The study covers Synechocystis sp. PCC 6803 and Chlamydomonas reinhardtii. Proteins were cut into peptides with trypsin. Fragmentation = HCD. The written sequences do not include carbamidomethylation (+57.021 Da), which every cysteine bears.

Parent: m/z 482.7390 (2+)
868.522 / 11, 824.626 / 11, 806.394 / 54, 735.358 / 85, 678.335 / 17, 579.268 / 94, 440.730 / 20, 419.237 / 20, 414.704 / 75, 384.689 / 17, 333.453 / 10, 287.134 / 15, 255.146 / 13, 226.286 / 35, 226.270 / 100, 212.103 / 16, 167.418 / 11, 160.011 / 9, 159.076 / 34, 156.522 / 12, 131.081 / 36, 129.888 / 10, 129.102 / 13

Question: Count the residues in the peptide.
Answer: Residues: 9.

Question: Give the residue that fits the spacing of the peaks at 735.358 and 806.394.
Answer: The spacing of 71.036 matches alanine (A), whose residue mass is 71.037.

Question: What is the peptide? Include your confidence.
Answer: ASAGVCFPR
Est. probability: 99%

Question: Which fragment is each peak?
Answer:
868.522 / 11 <?>, 824.626 / 11 <?>, 806.394 / 54 <y7>, 735.358 / 85 <y6>, 678.335 / 17 <y5>, 579.268 / 94 <y4>, 440.730 / 20 <?>, 419.237 / 20 <y3>, 414.704 / 75 <?>, 384.689 / 17 <?>, 333.453 / 10 <?>, 287.134 / 15 <b4>, 255.146 / 13 <y2-NH3>, 226.286 / 35 <?>, 226.270 / 100 <?>, 212.103 / 16 <b3-H2O>, 167.418 / 11 <?>, 160.011 / 9 <?>, 159.076 / 34 <b2>, 156.522 / 12 <?>, 131.081 / 36 <a2>, 129.888 / 10 <?>, 129.102 / 13 <?>

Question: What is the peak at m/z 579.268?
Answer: That's y4 at m/z 579.268, in other words the last 4 residues (CFPR), charge 1+.